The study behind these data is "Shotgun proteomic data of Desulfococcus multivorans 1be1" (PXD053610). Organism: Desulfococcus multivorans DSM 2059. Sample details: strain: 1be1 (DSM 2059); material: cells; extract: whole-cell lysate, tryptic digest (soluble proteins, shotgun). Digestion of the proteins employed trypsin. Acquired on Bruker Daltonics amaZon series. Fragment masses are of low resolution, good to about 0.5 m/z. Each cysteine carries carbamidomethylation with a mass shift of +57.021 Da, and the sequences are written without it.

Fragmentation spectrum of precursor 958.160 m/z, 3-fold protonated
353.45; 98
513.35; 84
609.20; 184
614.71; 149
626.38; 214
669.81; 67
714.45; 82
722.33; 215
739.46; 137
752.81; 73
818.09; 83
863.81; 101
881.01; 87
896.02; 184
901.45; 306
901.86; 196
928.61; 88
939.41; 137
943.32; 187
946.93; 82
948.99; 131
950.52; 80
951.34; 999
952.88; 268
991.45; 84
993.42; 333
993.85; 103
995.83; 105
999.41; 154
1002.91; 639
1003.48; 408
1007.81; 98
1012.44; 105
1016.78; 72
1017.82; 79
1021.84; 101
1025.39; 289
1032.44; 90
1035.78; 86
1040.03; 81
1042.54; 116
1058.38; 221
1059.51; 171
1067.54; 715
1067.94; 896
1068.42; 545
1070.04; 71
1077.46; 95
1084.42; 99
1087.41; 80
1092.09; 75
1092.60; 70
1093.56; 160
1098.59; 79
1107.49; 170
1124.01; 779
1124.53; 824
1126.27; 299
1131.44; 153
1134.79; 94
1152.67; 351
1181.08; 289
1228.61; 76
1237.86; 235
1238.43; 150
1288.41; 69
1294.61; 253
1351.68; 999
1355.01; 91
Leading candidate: AVDLNLLEQLEMFEGLEHGDLEMVK
Estimated probability: 99%
Close rivals: none in contention
Formula: C126H202N30O42S2; Theoretical neutral mass: 2871.4034 Da; Intensity explained: 38%; Source protein: Putative transcriptional regulator, Crp/Fnr family (dsmv_0313, S7V2L9); Protein positions: 2-26
Labelled peaks:
b5: 513.35
b6: 626.38
y12-H2O 2+: 669.81
b7-NH3: 722.33
b7: 739.46
y13 2+: 752.81
y14 2+: 818.09
y23 3+: 901.45
y8 or y24-H2O 3+: 928.61
y16 2+: 939.41
y17 2+: 1002.91
y18 2+: 1067.94
b19 2+: 1070.04
b10-NH3: 1092.60
y19 2+: 1124.53
y20 2+: 1181.08
y21-H2O 2+: 1228.61
y21 2+: 1237.86
y22 2+: 1294.61
y23 2+: 1351.68